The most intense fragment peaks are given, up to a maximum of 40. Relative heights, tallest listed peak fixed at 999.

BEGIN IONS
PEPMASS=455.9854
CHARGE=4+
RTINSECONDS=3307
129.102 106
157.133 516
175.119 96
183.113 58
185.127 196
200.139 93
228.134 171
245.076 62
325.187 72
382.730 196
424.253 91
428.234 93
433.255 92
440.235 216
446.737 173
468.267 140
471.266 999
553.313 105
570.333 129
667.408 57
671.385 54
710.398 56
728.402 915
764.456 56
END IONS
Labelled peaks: 175.119 y1, 200.139 a2, 228.134 b2, 382.730 y7 2+, 424.253 y8-H2O 2+, 433.255 y8 2+, 468.267 y4, 764.456 y7
Peptide matches:
1. LNIDENQETPAKHGVR (confidence 90%)
Formula: C76H125N25O27 | Share of listed intensity explained: 20% | Backbone bonds with an ion: 5 of 15 | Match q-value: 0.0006 | Protein match: Thioredoxin (trxA, Q88CG6) | Precursor neutral mass: 1819.912 Da

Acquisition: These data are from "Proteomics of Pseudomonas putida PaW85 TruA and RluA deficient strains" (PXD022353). This sample is of Pseudomonas putida KT2440 origin. Sample details: strain: PaW85 (KT2440 isogenic); material: whole cells; genotype: rluA deletion; medium: M9 glucose + casamino acids; time: mid-log phase. Proteolysis was carried out with trypsin. Run on LTQ Orbitrap XL.